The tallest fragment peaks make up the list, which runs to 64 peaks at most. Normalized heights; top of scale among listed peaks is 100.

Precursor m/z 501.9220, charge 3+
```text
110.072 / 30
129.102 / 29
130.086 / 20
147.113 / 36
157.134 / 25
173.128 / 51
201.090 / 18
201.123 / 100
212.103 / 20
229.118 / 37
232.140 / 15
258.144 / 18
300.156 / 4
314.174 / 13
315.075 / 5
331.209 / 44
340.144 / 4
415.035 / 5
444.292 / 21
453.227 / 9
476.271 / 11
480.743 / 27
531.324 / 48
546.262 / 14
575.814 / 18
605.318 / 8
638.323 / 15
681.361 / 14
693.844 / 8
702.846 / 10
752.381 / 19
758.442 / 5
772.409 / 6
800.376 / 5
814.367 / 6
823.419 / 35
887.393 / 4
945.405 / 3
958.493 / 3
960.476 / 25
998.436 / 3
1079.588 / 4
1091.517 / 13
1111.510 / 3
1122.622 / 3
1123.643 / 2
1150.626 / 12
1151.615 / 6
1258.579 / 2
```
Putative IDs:
1) VEAIMHAFESLEK | near certain, 99%
Mods: none | Theoretical neutral mass: 1502.7439 Da | Precursor mass error: +0.2 ppm | Share of listed intensity explained: 57% | Backbone bonds with an ion: 10 of 12 | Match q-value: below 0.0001 | From protein: Histone-lysine N-methyltransferase SETD5 (Setd5, Q5XJV7) | Organism: Mus musculus | Order not shown by the fragments: S10-E12
Fragment matches:
```text
110.072 / 30 imm. H
129.102 / 29 y1-H2O
130.086 / 20 y1-NH3
147.113 / 36 y1
157.134 / 25 n/a
173.128 / 51 n/a
201.090 / 18 n/a
201.123 / 100 a2
212.103 / 20 n/a
229.118 / 37 b2
232.140 / 15 n/a
258.144 / 18 y2-H2O
300.156 / 4 b3
314.174 / 13 n/a
315.075 / 5 n/a
331.209 / 44 n/a
340.144 / 4 internal MHA
415.035 / 5 n/a
444.292 / 21 n/a
453.227 / 9 internal AIMH
476.271 / 11 y4
480.743 / 27 y8²⁺
531.324 / 48 n/a
546.262 / 14 y9²⁺
575.814 / 18 n/a
605.318 / 8 y5
638.323 / 15 y11²⁺
681.361 / 14 n/a
693.844 / 8 y12-H2O²⁺
702.846 / 10 y12²⁺
752.381 / 19 b7
758.442 / 5 n/a
772.409 / 6 n/a
800.376 / 5 n/a
814.367 / 6 n/a
823.419 / 35 y7
887.393 / 4 n/a
945.405 / 3 n/a
958.493 / 3 n/a
960.476 / 25 y8
998.436 / 3 n/a
1079.588 / 4 n/a
1091.517 / 13 y9
1111.510 / 3 n/a
1122.622 / 3 n/a
1123.643 / 2 n/a
1150.626 / 12 n/a
1151.615 / 6 n/a
1258.579 / 2 n/a
```
Likely also present: DSDKRPPLGLAPGGLSLVGR, 4+, precursor 502.04. Ions: y2 232.140, y3 331.209, y4 444.292, y5 531.324, b10 1079.588, b11 1150.626

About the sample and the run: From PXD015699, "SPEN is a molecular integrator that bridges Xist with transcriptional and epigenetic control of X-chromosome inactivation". This one is from Mus musculus. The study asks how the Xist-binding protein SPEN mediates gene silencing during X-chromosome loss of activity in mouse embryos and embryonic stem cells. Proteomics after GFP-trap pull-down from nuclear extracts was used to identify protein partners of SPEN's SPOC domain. Recorded for this sample: material: nuclear extract; extract: GFP-trap immunoprecipitate. The sample was digested using trypsin. Measured on Q Exactive HF-X (HCD).